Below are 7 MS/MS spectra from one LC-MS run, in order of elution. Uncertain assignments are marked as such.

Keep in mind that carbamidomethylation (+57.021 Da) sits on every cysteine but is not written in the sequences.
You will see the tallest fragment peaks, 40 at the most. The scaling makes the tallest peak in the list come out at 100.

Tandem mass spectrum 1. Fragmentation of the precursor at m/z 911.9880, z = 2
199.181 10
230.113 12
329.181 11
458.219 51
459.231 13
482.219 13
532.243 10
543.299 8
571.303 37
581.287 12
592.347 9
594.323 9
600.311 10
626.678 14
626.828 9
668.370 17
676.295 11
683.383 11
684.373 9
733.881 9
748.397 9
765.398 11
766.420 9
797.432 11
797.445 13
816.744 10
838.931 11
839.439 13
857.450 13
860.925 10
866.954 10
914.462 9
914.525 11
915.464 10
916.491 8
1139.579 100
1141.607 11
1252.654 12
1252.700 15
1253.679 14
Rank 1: TQVEILPQGHESPIFK
Confidence: near certain, 99%
Mass error: -0.6 ppm
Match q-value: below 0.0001
Species: Homo sapiens
Order not fixed by the main ion series: T1-Q2, P7-Q8, H10-I14
Peak annotations:
- 857.450: y7
- 914.462: y8
- 1139.579: y10
- 1252.654: y11
- 626.828: y11++
- 683.383: y12++
- 797.432: y14++
- 230.113: b2
- 329.181: b3
- 458.219: b4
- 571.303: b5
- 765.398: b14++
- 838.931: b15++
- 839.439: y7-H2O
- 915.464: y8 M+1

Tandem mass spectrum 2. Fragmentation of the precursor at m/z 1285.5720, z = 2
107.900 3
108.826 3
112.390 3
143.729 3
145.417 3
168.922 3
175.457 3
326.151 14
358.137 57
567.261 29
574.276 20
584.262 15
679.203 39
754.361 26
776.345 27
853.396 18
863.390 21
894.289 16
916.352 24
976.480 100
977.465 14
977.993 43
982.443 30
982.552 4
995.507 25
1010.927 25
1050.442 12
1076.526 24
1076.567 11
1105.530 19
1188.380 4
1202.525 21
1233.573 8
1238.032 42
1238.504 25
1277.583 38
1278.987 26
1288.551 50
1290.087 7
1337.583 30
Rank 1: GADSATVFNIQEPEEETANQEYK
Confidence: toss-up, 55%
Lower-ranked matches: another sequence or form - toss-up, 45%
Peak annotations:
- 853.396: y7
- 982.443: y8
- 1337.583: y11
- 863.390: b9
- 976.480: b10
- 1233.573: b12
- 584.262: b7-H2O

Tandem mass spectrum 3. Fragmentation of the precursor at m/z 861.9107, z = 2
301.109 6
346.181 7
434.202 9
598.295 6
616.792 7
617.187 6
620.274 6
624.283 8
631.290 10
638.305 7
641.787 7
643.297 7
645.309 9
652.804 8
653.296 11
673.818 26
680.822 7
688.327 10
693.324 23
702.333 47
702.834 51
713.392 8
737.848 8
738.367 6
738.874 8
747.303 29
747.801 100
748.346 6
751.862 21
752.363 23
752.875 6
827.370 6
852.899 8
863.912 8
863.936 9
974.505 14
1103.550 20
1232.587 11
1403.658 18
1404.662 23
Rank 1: VTYLVHNFEEGGGVAM
Confidence: near certain, 99%
Mass error: -0.8 ppm
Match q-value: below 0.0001
Species: Homo sapiens
Order not fixed by the main ion series: V1-H6, N7-F8, A15-M16
Peak annotations:
- 434.202: y5
- 620.274: y7
- 713.392: b6
- 974.505: b8
- 1103.550: b9
- 1232.587: b10
- 616.792: b10++
- 645.309: b11++
- 673.818: b12++
- 1403.658: b13
- 702.333: b13++
- 751.862: b14++
- 346.181: b3-H2O
- 693.324: b13-H2O++
- 852.899: prec-H2O++
- 702.834: b13++ M+1
- 752.363: b14++ M+1
- 1404.662: b13 M+1

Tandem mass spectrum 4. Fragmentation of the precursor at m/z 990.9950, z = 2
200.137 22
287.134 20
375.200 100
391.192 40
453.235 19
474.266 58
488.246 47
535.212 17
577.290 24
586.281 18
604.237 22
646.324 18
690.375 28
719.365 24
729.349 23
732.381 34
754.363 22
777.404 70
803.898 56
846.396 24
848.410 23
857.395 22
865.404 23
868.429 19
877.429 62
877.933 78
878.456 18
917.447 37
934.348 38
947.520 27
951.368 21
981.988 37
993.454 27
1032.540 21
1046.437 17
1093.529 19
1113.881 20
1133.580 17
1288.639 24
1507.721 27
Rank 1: NIFVN(+0.98)GTTGEGLSLSVSER
Confidence: very likely, 95%
Mass error: -2.3 ppm
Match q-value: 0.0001
Species: Homo sapiens
Order not fixed by the main ion series: N1-I2, N5-G6, G9-E10, G11-L12, S15-V16, S17-R19
Peak annotations:
- 391.192: y3
- 577.290: y5
- 690.375: y6
- 777.404: y7
- 947.520: y9
- 1133.580: y11
- 1507.721: y15
- 754.363: y15++
- 803.898: y16++
- 877.429: y17++
- 375.200: b3
- 474.266: b4
- 646.324: b6
- 848.410: b8
- 287.134: y2-NH3
- 868.429: y17-H2O++
- 729.349: b7-H2O
- 200.137: a2
- 981.988: prec-H2O++
- 877.933: y17++ M+1

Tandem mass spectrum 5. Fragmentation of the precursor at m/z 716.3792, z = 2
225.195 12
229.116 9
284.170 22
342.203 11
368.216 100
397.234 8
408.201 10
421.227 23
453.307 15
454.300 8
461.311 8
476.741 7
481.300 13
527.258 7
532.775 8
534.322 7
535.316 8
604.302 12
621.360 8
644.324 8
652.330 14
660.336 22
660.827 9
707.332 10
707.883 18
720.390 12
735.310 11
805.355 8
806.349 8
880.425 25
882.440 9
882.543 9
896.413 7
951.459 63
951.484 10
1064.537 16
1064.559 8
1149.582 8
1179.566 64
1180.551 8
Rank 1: (+26.02)-LLDIACWIHHK
Confidence: very likely, 90%
Mass error: -3.8 ppm
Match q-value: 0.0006
Species: Homo sapiens
Order not fixed by the main ion series: L1-L2, W7-I8, H10-K11
Peak annotations:
- 284.170: y2
- 421.227: y3
- 720.390: y5
- 880.425: y6
- 951.459: y7
- 1064.537: y8
- 532.775: y8++
- 1179.566: y9
- 368.216: b3
- 481.300: b4
- 225.195: a2
- 453.307: a4
- 229.116: LD internal
- 342.203: LDI internal

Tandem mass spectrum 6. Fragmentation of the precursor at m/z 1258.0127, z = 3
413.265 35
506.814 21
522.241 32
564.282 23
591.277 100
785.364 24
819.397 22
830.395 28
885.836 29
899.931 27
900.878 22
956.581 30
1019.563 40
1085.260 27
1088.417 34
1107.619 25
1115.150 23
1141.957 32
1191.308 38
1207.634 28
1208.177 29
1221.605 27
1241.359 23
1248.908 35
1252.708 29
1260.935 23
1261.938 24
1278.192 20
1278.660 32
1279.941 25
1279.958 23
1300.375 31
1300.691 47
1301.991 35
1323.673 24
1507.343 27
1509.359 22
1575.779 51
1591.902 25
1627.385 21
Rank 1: no peptide assigned

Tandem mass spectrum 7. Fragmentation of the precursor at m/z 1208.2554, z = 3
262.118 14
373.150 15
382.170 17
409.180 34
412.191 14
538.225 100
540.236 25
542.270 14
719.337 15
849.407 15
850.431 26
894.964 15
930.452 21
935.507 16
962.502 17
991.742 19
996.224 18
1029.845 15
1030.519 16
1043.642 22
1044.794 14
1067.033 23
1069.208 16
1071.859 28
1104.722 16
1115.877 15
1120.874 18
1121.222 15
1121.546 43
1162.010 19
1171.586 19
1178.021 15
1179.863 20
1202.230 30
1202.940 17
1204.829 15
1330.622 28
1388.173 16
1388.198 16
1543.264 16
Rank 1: NFFEPTLLCNVTQDMLCTHEETFGPLAPVIK selected as M+1
Confidence: long shot, 30%
Lower-ranked matches: another sequence or form - likely, 70%
Peak annotations:
- 1330.622: y23++
- 1120.874: y29+++
- 262.118: b2
- 409.180: b3
- 538.225: b4
- 849.407: b7
- 962.502: b8
- 1202.230: prec-NH3+++

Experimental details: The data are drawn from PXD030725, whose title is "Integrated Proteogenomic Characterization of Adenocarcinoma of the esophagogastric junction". The sample material stems from Homo sapiens. The sample: material: esophagogastric junction tissue. The enzyme used for digestion was trypsin. Spectra from autoflex.